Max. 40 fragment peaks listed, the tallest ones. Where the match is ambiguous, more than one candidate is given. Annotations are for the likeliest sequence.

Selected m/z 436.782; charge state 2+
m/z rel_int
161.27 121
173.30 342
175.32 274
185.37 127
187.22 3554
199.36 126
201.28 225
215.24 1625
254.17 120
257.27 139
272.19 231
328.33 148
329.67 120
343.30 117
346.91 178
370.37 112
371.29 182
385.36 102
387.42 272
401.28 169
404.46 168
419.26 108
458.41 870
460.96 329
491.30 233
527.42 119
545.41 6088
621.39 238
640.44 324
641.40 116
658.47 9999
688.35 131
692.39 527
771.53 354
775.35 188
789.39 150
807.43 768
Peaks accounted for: 175.32 [y1]; 187.22 [a2]; 215.24 [b2]; 387.42 [y3]; 458.41 [y4]; 545.41 [y5]; 640.44 [y6-H2O]; 641.40 [y6-H2O M+1]; 658.47 [y6]; 771.53 [y7]
Ranked matches: {"TLISALVR": "99%"}
Mods: none
Share of listed intensity explained: 81%
Backbone bonds with an ion: 6 of 7
Neutral mass: 871.549 Da
Stretches of unproven order: L6-V7

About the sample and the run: Sample conditions: run type: fraction series; organism: Candidatus Nanohaloarchaeum antarcticus with Halorubrum lacusprofundi (enrichment co-culture); material: cells (whole cell protein extract); extract: SDS-PAGE gel slice, in-gel trypsin digest; fraction: gel slice below 52 kDa. The protease here was trypsin. Note that the instrument was Orbitrap Fusion Lumos. Fragments were measured at unit resolution, so match them within 0.5 m/z.